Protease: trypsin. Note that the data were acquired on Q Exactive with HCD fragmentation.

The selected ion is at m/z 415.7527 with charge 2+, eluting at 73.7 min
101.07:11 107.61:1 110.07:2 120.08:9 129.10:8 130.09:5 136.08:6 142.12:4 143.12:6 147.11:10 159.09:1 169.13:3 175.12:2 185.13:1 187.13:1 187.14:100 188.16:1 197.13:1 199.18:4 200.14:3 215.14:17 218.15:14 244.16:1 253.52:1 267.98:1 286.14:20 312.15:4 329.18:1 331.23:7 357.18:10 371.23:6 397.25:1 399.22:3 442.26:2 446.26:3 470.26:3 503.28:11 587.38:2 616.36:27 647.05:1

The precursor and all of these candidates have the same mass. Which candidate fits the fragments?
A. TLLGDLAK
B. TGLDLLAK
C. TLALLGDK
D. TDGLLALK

Candidate A, TLLGDLAK. Matching b and y ions: 7 for A, 3 for B, 3 for C and 2 for D.

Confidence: high
Interpreted peaks:
147.11,y1
218.15,y2
331.23,y3
446.26,y4
503.28,y5
616.36,y6
215.14,b2
129.10,y1-H2O
130.09,y1-NH3
200.14,y2-H2O
197.13,b2-H2O
187.14,a2
185.13,LA internal
286.14,LGD internal
357.18,GDLA internal
399.22,LLGD internal